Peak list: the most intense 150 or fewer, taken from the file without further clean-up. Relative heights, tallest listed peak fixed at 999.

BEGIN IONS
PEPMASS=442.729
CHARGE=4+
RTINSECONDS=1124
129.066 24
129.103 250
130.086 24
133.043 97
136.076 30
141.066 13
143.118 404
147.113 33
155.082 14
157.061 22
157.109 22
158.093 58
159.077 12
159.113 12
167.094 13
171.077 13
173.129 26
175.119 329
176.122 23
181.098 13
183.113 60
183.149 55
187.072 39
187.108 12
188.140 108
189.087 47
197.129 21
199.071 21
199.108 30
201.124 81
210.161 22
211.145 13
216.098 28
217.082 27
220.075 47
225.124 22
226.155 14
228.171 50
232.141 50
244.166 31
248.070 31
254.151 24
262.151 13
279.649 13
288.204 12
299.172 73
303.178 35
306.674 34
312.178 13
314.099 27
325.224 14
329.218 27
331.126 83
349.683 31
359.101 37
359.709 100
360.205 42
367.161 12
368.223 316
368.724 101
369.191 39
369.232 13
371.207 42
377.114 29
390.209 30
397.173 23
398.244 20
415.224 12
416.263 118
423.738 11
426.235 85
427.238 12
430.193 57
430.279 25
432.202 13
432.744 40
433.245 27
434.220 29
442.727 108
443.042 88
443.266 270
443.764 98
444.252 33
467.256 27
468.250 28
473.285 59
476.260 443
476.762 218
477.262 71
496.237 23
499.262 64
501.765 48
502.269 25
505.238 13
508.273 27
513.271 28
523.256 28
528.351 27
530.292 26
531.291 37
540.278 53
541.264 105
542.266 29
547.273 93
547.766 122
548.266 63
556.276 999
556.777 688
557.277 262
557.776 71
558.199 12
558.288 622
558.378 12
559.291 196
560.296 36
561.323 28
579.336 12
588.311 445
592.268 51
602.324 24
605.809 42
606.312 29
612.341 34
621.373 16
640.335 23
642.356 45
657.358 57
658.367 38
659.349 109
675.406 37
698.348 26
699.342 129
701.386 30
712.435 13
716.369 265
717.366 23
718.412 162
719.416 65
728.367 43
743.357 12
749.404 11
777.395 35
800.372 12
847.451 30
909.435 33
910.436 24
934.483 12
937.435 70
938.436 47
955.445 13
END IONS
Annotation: y1 (175.12); y2 (312.18); y6++ (368.22); y7++ (432.74); y8++ (476.26); y9++ (556.28); y10++ (605.81); y14+++ (547.27); b2 (228.17); b3 (329.22); b5 (558.29); b5++ (279.65); b6 (657.36); y1-H2O (157.11); y1-NH3 (158.09); y4-NH3 (508.27); y6-NH3 (718.41); y6-NH3++ (359.71); y7-NH3 (847.45); y7-H2O++ (423.74); y8-NH3 (934.48); y8-H2O++ (467.26); y9-NH3++ (547.77); b2-H2O (210.16); b2-NH3 (211.15); b4-NH3 (426.24); b5-H2O (540.28); b5-NH3 (541.26); b6-NH3 (640.34); a5 (530.29); parent++++ (442.73); int. VT-CO (173.13); int. VT-H2O (183.11); int. SE-CO (189.09); int. SE-H2O (199.07); int. VT (201.12); int. TN (216.10); int. SE (217.08); int. C(+57.02)S-CO (220.08); int. C(+57.02)S (248.07); int. TND (331.13); int. C(+57.02)SE-H2O (359.10); int. C(+57.02)SE (377.11); int. VTND (430.19); int. PLRGH (561.32); imm. C(cam) (133.04); y1 isotope (176.12); y6++ isotope (368.72); b4-NH3 isotope (427.24); y7++ isotope (433.25); y8++ isotope (476.76); y8++ 2nd isotope (477.26); b5-NH3 isotope (542.27); y9-NH3++ isotope (548.27); y9++ isotope (556.78); y9++ 2nd isotope (557.28); y9++ 3rd isotope (557.78); b5 isotope (559.29); b5 2nd isotope (560.30); y10++ isotope (606.31); y6-NH3 isotope (719.42)
Peptide matches:
1. KVTNDVC(+57.02)SEPLRGHR	99%
Modifications: carbamidomethylation on C7
Formula: C72H122N26O24S
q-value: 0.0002
Source protein: Latent-transforming growth factor beta-binding protein 2 (LTBP2, Q14767)
Location: 1589-1603
Organism: Homo sapiens
Precursor neutral mass: 1766.887 Da
Order not shown by the fragments: N4-D5, P10-G13

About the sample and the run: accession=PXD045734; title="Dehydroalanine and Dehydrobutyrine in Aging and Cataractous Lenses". Source species: Homo sapiens. The study quantifies dehydroalanine and dehydrobutyrine modifications on human lens proteins as a function of donor age and age-related nuclear cataract. Lenses from donors of different age groups, with or without cataract, were dissected into regions and fractionated by solubility before label-free proteomics. Sample details: material: lens fiber cells; extract: urea-insoluble fraction. Protease used: trypsin. MS/MS on Q Exactive, fragmentation by HCD.